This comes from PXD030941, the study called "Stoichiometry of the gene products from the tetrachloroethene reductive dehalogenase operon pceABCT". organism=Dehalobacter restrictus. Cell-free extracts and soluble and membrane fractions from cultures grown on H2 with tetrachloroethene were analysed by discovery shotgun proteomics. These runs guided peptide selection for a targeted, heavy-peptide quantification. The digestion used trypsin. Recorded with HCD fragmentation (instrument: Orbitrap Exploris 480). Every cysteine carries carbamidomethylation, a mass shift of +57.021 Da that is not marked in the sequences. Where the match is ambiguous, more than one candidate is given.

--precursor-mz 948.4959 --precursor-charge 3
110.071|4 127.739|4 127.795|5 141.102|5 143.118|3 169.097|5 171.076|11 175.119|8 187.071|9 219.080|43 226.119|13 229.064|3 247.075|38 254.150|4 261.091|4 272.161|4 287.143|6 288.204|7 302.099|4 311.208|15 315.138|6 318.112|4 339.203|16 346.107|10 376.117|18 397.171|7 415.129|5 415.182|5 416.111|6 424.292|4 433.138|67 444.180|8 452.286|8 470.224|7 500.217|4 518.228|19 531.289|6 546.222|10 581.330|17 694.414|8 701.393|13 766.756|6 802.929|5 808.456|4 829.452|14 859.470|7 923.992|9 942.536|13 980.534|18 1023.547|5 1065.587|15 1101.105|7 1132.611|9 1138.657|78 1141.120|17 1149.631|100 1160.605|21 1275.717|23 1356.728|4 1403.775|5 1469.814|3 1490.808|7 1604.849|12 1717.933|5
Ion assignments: 175.119 (y1), 288.204 (y2), 531.289 (y4), 701.393 (y6), 829.452 (y7), 942.536 (y8), 1138.657 (y10), 1275.717 (y11), 1403.775 (y12), 1490.808 (y13), 1604.849 (y14), 802.929 (y14^2+), 1717.933 (y15), 859.470 (y15^2+), 923.992 (y16^2+), 980.534 (y17^2+), 1065.587 (y19^2+), 1101.105 (y20^2+), 1149.631 (y21^2+), 247.075 (b2), 376.117 (b3), 433.138 (b4), 546.222 (b5), 1141.120 (y21-NH3^2+), 229.064 (b2-H2O), 415.129 (b4-H2O), 219.080 (a2), 518.228 (a5), 141.102 (PA-CO internal), 169.097 (PA internal), 187.071 (EG internal), 226.119 (PAG internal), 261.091 (ME internal), 318.112 (MEG internal), 339.203 (GIPA internal), 452.286 (PAGIL internal), 581.330 (PAGILE internal), 110.071 (imm. H)
Best candidate: DMEGIPAGILEINSQHPVIQGINELR (99%)
Modified residues: none; Chemical formula: C123H203N35O40S; Calculated monoisotopic mass: 2842.4647 Da; Bond coverage: 20 of 25; Source protein: Chaperone protein HtpG (htpG, A0A857DKR0); Protein positions: 554-579; Neutral mass: 2842.466 Da